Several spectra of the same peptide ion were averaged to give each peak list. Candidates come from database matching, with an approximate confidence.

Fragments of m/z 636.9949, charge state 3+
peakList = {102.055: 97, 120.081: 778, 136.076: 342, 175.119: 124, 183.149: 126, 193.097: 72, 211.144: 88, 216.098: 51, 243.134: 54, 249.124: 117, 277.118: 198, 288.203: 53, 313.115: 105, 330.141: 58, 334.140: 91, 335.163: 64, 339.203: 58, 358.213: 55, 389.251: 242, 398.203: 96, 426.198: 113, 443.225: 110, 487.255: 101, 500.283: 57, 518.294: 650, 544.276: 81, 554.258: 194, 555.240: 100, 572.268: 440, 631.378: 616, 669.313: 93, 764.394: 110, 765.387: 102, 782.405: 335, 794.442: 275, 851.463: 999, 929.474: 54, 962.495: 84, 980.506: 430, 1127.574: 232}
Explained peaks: 175.119 y1 +R; 288.203 y2 +L; 389.251 y3 +T; 518.294 y4 +E; 631.378 y5 +I; 794.442 y6 +Y; 851.463 y7 +G; 980.506 y8 +E; 1127.574 y9 +F; 216.098 b2 +QS; 330.141 b3 +N; 443.225 b4 +L; 572.268 b5 +E; 782.405 b7 +PL; 929.474 b8 +F; 500.283 y4-H2O; 962.495 y8-H2O; 313.115 b3-NH3; 426.198 b4-NH3; 554.258 b5-H2O; 555.240 b5-NH3; 764.394 b7-H2O; 544.276 a5; 183.149 internal PL-CO; 211.144 internal PL; 243.134 internal LE; 249.124 internal FE-CO; 277.118 internal FE; 334.140 internal FEG; 358.213 internal PLF; 487.255 internal EPLF; 102.055 Imm-E; 120.081 Imm-F; 136.076 Imm-Y; 765.387 b7-H2O M+1
Matches:
1. QSNLEPLFEGYIETLR [99%]
Modifications: none; Theoretical neutral mass: 1907.9629 Da; Intensity explained: 95%; Cleavages seen: 13 of 15

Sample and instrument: The origin of the sample is Homo sapiens. Which fragmentation method? HCD.